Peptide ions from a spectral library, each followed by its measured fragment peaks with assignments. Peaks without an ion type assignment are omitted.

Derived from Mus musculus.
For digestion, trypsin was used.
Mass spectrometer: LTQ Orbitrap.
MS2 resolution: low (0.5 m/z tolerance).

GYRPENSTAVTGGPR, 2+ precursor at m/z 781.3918
377.18	207	b3+
487.30	93	y5+
593.36	111	y12++
603.18	245	b5+
671.38	95	y13++
758.33	179	y8+
772.52	825	precursor-H2O++
845.38	105	y9+
959.44	411	y10+
960.37	99	y10+ M+1
1075.44	167	b10+
1185.45	999	y12+
1186.56	236	y12+ M+1
1290.54	151	b13+
Certainty: near certain, 99%